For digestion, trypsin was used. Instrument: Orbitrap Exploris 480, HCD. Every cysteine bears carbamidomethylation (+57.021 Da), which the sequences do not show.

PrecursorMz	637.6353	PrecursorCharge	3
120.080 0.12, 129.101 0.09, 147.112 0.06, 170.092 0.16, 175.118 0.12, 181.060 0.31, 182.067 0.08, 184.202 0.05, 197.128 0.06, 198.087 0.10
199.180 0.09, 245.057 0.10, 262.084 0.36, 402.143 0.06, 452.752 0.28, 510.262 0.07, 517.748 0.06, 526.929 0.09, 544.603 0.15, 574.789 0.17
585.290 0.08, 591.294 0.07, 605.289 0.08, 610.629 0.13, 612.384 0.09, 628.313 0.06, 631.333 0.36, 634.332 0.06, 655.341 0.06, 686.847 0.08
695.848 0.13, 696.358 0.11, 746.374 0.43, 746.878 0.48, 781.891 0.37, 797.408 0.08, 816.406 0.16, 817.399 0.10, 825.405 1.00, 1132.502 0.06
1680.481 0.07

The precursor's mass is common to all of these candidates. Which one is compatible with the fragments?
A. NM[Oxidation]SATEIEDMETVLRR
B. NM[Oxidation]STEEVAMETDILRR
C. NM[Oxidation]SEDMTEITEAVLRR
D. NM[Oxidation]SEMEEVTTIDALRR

Candidate A, NM[Oxidation]SATEIEDMETVLRR. How many b and y ions does each candidate match? 10 for A, 4 for B, 4 for C and 4 for D.

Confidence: 0.99
What each peak is: 175.118 y1+, 452.752 y7++, 510.262 y8++, 574.789 y9++, 631.333 y10++, 695.848 y11++, 746.374 y12++, 781.891 y13++, 825.405 y14++, 262.084 b2+, 686.847 y11-H2O++, 816.406 y14-H2O++, 198.087 b2-CH4SO+, 245.057 b2-NH3+, 402.143 b4-H2O+, 746.878 y12++ M+1